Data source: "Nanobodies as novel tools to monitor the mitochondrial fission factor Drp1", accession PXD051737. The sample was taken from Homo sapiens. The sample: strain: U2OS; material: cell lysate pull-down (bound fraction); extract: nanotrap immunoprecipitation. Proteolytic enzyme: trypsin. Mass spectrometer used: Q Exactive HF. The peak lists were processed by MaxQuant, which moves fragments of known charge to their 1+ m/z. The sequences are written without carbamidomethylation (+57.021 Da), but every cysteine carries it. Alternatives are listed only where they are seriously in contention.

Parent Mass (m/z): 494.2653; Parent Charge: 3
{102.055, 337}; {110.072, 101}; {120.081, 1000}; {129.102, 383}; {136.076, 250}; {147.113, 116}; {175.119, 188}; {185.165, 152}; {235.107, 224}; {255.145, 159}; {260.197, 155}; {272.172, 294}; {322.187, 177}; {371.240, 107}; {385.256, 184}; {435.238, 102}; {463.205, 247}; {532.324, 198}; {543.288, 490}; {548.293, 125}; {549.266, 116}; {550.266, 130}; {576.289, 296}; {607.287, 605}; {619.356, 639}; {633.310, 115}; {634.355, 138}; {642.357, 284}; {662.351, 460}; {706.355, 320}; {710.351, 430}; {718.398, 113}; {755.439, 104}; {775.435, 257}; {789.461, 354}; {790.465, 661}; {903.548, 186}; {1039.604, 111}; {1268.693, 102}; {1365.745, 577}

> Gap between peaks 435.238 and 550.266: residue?
The residue matching the gap of 115.028 is aspartate (D), residue mass 115.027.

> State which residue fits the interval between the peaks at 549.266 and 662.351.
They sit 113.085 apart, and that matches leucine or isoleucine (L/I) (residue mass 113.084).

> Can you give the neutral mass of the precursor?
1479.774 Da, where the mass equals 3 times (m/z − 1.00728).

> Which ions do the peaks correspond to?
120.081: imm. F
607.287: y5
543.288: y5-CH4SO
662.351: b6
706.355: y6
642.357: y6-CH4SO
775.435: b7
175.119: y1
634.355: a6
550.266: y4
549.266: b5
371.240: y3-CH4SO
755.439: y7-CH4SO
435.238: y3

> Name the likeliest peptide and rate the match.
TKGDFILVGDLM[Oxidation]R [confident]

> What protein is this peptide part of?
DNA damage-binding protein 1 (DDB1, Q16531), residues 916 to 928.